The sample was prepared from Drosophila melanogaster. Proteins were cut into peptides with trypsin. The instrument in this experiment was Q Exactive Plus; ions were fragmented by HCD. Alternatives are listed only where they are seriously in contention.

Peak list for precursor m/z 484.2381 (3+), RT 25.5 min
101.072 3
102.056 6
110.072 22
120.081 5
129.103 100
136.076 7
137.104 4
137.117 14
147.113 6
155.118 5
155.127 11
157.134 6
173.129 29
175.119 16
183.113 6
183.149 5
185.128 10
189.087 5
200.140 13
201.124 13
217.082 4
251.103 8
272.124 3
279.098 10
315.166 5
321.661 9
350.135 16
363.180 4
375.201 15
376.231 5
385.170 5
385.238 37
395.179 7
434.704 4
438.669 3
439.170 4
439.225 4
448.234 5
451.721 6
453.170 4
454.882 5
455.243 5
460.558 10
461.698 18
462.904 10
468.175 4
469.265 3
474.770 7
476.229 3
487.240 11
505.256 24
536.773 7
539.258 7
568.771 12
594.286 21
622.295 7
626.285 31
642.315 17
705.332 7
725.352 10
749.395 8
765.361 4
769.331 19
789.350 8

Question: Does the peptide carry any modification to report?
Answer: Yes. Modification(s): oxidation on M7.

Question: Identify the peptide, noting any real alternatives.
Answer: AKDYAIM[Oxidation]HGAAMR
Match confidence: high

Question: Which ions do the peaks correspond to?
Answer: 175.119 y(1); 448.234 y(4); 505.256 y(5); 642.315 y(6); 321.661 y(6)^2+; 789.350 y(7); 395.179 y(7)^2+; 451.721 y(8)^2+; 487.240 y(9)^2+; 568.771 y(10)^2+; 626.285 y(11)^2+; 460.558 y(12)^3+; 200.140 b(2); 315.166 b(3); 725.352 y(7)-CH4SO; 363.180 y(7)-CH4SO^2+; 455.243 y(9)-CH4SO^2+; 536.773 y(10)-CH4SO^2+; 594.286 y(11)-CH4SO^2+; 183.113 b(2)-NH3; 462.904 parent-CH4SO^3+; 350.135 internal DYA; 110.072 H immonium; 136.076 Y immonium